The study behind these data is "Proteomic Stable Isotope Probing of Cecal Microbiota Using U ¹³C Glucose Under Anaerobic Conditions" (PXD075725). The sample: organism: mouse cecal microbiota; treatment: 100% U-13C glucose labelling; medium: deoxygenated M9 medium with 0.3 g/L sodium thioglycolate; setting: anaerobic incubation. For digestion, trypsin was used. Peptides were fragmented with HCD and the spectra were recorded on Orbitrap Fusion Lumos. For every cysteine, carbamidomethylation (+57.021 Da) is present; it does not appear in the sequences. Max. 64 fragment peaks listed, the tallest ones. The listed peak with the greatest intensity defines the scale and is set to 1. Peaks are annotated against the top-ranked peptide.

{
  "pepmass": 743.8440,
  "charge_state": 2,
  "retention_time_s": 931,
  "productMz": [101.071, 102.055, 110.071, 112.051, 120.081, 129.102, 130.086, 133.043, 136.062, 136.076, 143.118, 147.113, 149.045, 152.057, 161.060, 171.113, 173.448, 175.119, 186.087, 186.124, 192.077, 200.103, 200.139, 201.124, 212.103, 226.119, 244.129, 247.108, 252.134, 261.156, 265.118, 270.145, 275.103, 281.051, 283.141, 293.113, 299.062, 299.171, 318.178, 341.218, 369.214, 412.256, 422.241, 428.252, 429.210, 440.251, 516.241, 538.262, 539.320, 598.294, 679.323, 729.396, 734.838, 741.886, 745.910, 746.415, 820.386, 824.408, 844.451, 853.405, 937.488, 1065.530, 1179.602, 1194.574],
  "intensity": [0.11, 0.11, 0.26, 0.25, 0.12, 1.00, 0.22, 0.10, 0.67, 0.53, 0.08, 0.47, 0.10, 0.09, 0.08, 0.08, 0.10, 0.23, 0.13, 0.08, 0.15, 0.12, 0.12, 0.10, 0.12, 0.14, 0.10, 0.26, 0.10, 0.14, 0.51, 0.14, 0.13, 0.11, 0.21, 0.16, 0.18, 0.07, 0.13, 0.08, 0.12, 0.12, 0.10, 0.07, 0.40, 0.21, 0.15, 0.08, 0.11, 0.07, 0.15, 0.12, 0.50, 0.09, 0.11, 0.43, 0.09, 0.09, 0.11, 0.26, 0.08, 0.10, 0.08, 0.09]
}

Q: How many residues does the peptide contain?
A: It contains 12 residues.

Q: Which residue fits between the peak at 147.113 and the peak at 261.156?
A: The distance between the peaks is 114.043, which fits the residue mass of asparagine (N), 114.043.

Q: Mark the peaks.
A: 129.102 [y1-H2O] | 136.076 [imm. Y] | 265.118 [a2] | 734.838 [precursor-H2O^2+] | 147.113 [y1] | 130.086 [y1-NH3] | 293.113 [b2] | 679.323 [y11^2+] | 261.156 [y2] | 318.178 [y3] | 275.103 [b2-H2O] | 102.055 [a1] | 244.129 [y2-NH3] | 1065.530 [y9] | 1194.574 [y10] | 820.386 [b6] | 538.262 [y5]

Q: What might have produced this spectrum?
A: EYEELREGYGNK
Confidence in the match: 98%
Other possibilities: none found